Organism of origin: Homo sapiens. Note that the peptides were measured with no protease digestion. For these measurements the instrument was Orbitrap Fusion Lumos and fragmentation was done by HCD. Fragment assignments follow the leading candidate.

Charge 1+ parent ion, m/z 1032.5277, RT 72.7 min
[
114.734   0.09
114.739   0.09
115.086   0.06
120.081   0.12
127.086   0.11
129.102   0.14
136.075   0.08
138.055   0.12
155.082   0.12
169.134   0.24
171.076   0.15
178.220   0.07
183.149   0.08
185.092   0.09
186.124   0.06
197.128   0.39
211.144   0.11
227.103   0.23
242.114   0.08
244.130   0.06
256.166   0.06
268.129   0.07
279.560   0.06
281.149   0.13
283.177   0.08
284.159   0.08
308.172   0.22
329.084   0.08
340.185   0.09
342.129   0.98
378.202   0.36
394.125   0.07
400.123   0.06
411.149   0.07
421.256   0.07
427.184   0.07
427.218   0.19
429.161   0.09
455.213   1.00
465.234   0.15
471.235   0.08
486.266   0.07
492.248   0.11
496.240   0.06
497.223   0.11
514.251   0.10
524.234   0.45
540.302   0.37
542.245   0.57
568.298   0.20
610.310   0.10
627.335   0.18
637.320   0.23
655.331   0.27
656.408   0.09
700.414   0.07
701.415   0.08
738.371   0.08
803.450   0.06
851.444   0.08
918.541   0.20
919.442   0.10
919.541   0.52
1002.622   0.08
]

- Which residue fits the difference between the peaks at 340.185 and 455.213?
  The peaks are 115.028 apart, matching aspartate (D) with residue mass 115.027.

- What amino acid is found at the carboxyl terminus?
  Tyrosine, Y.

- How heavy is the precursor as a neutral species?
  1031.520 Da, i.e. (m/z − 1.00728) × 1.

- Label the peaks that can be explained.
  {"y2": 281.149, "y3": 378.202, "y4": 465.234, "y8": 919.442, "b2": 211.144, "b3": 340.185, "b4": 455.213, "b5": 568.298, "b6": 655.331, "b8": 851.444, "b6-18": 637.320, "a2": 183.149, "a4": 427.218, "a5": 540.302, "a6": 627.335, "int(SPV)": 284.159, "int(PED)": 342.129, "int(PEDLS)": 542.245, "immonium Y": 136.075}

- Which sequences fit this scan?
  IPEDLSPVY
Est. probability: 0.99